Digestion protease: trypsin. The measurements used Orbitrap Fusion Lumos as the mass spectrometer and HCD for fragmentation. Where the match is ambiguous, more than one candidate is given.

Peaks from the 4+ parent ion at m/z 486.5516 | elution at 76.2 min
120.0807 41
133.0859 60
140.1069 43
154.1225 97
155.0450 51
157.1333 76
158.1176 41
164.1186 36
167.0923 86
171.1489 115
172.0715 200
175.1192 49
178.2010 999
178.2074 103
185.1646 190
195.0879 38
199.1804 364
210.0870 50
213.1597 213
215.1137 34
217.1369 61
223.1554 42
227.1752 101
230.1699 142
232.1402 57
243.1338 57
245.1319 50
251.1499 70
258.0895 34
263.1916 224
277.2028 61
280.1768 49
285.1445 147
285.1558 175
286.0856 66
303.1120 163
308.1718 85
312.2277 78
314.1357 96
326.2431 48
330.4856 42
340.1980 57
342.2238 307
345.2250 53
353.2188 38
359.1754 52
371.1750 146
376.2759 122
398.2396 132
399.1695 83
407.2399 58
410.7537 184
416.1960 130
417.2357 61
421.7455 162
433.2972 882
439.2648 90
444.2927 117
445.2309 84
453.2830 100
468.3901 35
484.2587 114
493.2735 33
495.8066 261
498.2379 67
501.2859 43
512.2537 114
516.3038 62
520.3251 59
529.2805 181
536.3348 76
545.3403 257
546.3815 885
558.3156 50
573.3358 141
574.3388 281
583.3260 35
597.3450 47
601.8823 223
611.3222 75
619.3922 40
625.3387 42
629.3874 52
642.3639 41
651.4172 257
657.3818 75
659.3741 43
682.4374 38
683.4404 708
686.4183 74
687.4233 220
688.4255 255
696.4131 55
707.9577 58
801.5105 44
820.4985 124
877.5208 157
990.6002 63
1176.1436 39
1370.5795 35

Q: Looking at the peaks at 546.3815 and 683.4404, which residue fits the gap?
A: A difference of 137.0589 is observed; it matches histidine (H), residue mass 137.0589.

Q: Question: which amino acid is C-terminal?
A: Lysine (K).

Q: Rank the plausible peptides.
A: {"LLGNMIVIVLGHHLGK[TMT6plex]": "very strong"}

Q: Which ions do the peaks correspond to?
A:
m/z 546.3815: y3
m/z 433.2972: y2
m/z 683.4404: y4
m/z 199.1804: a2
m/z 342.2238: y4++
m/z 495.8066: y7++
m/z 651.4172: y10++
m/z 545.3403: y8++
m/z 601.8823: y9++
m/z 213.1597: internal IV
m/z 172.0715: internal GN
m/z 185.1646: internal IV-CO
m/z 410.7537: y5++
m/z 529.2805: b5
m/z 285.1558: internal LGN
m/z 303.1120: internal GNM
m/z 877.5208: y6
m/z 230.1699: cleaved tag
m/z 398.2396: b4
m/z 416.1960: internal LGNM
m/z 820.4985: y5
m/z 376.2759: y1
m/z 512.2537: b5-NH3
m/z 227.1752: b2
m/z 439.2648: y6++
m/z 167.0923: internal GH-CO
m/z 308.1718: internal LGH
m/z 445.2309: internal LGHH
m/z 312.2277: internal VIV
m/z 251.1499: internal HL
m/z 990.6002: y7
m/z 217.1369: internal MI-CO
m/z 407.2399: internal VLGH
m/z 707.9577: y11++
m/z 359.1754: internal NMI
m/z 245.1319: internal MI
m/z 326.2431: internal IVI
m/z 501.2859: a5
m/z 625.3387: b6-NH3
m/z 223.1554: internal HL-CO
m/z 642.3639: b6
m/z 195.0879: internal GH

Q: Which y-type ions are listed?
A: y1, y2, y3, y4, y5, y6, y7, y8, y9, y10 and y11.

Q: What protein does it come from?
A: Hemoglobin subunit beta-1 (Hbb-b1, P02088), residues 106 to 121; the same sequence is also encoded elsewhere (other genes: 3).